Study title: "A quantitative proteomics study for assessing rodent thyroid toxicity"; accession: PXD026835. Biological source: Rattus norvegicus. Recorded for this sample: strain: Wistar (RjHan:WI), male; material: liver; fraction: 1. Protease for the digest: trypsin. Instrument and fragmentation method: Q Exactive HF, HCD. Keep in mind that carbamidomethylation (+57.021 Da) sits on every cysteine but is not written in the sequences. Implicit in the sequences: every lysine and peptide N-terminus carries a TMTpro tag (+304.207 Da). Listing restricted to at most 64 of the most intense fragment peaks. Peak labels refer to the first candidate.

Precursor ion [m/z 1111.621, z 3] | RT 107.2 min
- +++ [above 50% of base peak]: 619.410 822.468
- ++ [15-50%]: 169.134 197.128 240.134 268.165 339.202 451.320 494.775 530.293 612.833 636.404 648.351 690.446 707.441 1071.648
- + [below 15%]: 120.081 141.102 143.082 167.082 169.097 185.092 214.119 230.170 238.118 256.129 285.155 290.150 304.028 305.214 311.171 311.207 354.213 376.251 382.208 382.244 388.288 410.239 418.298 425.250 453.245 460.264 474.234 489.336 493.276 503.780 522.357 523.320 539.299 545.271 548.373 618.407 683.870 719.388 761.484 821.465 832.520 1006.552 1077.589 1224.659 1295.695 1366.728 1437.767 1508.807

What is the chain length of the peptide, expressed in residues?
It contains 31 residues.

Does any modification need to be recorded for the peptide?
None.

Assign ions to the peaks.
mz,ion
451.320,y1 +K
522.357,y2 +A
619.410,y3 +P
690.446,y4 +A
761.484,y5 +A
832.520,y6 +A
1071.648,y9 +PAA
376.251,b1 +A
523.320,b2 +F
636.404,b3 +L
707.441,b4 +A
822.468,b5 +D
1006.552,b7 +PS
1077.589,b8 +A
1224.659,b9 +F
1295.695,b10 +A
1366.728,b11 +A
1437.767,b12 +A
1508.807,b13 +A
141.102,int AP-CO
143.082,int AA
167.082,int PS-H2O
169.097,int AP
169.134,int PV-CO
185.092,int PS
197.128,int PV
214.119,int AAA
238.118,int PSA-H2O
240.134,int AAP
256.129,int PSA
268.165,int APV
285.155,int AAAA
290.150,int AFA
311.171,int AAAP
339.202,int AAPV
382.208,int PAAAA
410.239,int PVAAA
453.245,int PAAAAA
474.234,int PSAFA
545.271,int PSAFAA
120.081,imm(F)
305.214,tag ion

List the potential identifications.
AFLADPSAFAAAAPVAAATTAAPAAAAAPAK
Posterior probability: 99%
Other candidates: none

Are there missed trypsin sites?
No, none.